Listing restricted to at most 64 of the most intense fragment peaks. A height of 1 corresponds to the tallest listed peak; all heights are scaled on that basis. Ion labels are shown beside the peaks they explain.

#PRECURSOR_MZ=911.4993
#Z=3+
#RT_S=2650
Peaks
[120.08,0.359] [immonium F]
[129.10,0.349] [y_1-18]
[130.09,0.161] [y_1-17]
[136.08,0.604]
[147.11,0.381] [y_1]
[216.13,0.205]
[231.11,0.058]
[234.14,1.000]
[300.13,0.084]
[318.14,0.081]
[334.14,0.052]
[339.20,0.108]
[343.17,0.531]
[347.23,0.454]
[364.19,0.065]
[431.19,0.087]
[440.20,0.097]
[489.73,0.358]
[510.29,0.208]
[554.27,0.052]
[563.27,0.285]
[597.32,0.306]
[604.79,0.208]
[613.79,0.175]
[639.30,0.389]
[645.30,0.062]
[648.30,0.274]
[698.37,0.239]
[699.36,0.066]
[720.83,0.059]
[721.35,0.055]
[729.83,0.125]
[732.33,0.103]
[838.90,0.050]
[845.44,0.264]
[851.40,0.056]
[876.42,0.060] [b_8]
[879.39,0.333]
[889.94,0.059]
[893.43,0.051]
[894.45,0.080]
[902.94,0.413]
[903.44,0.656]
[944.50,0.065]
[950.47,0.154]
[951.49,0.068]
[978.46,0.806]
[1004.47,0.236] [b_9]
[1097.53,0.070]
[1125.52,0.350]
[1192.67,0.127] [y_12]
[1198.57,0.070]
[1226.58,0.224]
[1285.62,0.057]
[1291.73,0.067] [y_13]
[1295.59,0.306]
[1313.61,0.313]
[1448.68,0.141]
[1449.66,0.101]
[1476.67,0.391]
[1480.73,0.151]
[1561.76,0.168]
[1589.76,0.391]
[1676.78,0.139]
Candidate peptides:
1. FRDAVASEQPLQVVGAINANHALLAK, probability 60%
2. another sequence or form, probability 40%
Neutral mass: 2731.476 Da
Probable co-eluting peptide: RADGSGTSFVFTSYLSK, 2+, precursor 911.95. Ions: y_2 (234.14), b_3 (343.17), y_3 (347.23), y_4 (510.29), y_5 (597.32), y_6 (698.37), y_7 (845.44), b_9 (879.39), y_8 (944.50), b_10 (978.46), b_11 (1125.52), b_12 (1226.58), b_13 (1313.61), b_14 (1476.67), y_14 (1480.73), b_15 (1589.76), b_16 (1676.78)

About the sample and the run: Proteins were digested with trypsin. Acquired on Q Exactive HF.